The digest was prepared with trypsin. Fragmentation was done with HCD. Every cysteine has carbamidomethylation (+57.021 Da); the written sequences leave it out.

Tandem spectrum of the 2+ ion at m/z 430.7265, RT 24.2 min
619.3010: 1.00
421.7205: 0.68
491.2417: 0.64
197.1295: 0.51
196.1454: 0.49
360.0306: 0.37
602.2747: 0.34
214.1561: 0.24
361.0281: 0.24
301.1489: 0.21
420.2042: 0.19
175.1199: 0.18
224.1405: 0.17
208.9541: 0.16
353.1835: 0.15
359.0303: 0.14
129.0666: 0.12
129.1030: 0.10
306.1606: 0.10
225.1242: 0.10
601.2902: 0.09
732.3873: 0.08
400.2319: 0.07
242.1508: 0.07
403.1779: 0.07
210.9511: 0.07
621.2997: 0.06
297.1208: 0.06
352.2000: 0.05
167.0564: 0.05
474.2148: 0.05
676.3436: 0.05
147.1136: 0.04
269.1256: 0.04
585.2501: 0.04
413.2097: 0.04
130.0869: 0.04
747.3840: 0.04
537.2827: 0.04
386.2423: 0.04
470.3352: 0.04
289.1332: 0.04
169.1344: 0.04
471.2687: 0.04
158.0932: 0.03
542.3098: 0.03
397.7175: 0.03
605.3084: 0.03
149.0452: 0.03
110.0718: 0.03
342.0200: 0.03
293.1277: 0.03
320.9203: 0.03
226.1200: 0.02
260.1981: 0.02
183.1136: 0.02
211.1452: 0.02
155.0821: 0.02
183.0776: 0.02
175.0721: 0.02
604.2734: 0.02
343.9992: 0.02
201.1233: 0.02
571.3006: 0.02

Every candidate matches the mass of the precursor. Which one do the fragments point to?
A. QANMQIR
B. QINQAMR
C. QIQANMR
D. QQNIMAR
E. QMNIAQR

Option C: QIQANMR. Ion types: b and y; matched: 2 for A, 5 for B, 7 for C, 2 for D and 2 for E.

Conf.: 0.99
Matched peaks: 158.0932 = y1-NH3, 175.1199 = y1, 214.1561 = a2, 224.1405 = b2-H2O, 225.1242 = b2-NH3, 242.1508 = b2, 289.1332 = y2-NH3, 306.1606 = y2, 352.2000 = b3-H2O, 353.1835 = b3-NH3, 403.1779 = y3-NH3, 420.2042 = y3, 421.7205 = prec-H2O^2, 474.2148 = y4-NH3, 491.2417 = y4, 537.2827 = b5-H2O, 602.2747 = y5-NH3, 619.3010 = y5, 732.3873 = y6